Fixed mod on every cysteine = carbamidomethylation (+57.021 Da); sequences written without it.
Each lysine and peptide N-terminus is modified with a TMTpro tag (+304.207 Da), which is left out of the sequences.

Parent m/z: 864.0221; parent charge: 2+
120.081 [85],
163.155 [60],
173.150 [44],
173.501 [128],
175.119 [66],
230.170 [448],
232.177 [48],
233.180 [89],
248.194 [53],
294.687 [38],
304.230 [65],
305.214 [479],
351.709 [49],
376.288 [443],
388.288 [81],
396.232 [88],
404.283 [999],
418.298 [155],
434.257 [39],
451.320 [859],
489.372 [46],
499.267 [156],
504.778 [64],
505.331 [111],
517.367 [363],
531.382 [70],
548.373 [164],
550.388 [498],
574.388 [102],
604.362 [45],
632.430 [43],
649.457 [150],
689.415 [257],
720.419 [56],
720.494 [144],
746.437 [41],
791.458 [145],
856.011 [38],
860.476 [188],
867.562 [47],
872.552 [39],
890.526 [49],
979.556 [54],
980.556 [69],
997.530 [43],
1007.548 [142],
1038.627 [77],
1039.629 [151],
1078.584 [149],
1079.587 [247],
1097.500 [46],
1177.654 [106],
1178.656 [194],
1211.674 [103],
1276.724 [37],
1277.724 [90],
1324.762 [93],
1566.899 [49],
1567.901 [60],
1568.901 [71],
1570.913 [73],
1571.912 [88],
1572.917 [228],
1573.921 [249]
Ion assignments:
- y1 +K, 451.320
- y2 +V, 550.388
- y3 +V, 649.457
- y4 +A, 720.494
- y5 +F, 867.562
- y7 +GN, 1038.627
- b1 +V, 404.283
- b2 +I, 517.367
- b3 +G, 574.388
- b4 +D, 689.415
- b5 +G, 746.437
- b6 +N, 860.476
- b7 +F, 1007.548
- b8 +A, 1078.584
- b9 +V, 1177.654
- b10 +V, 1276.724
- y3-NH3, 632.430
- a1, 376.288
- a2, 489.372
- a7, 979.556
- Imm-F, 120.081
- intact tag, 305.214
Call: VIGDGNFAVVK
Estimated confidence: 99%
PTMs: only the fixed ones | Molecular formula: C67[13C]14H133N15[15N]4O21 | Calculated monoisotopic mass: 1726.0275 Da | Precursor error: +1.3 ppm | Intensity explained: 56% | Bonds covered: 10 of 10 | Measured neutral mass: 1726.030 Da

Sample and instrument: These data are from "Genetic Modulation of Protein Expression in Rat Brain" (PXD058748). Sample origin: Rattus norvegicus. The digest was prepared with trypsin. MS instrument: Orbitrap Fusion | fragmentation: HCD.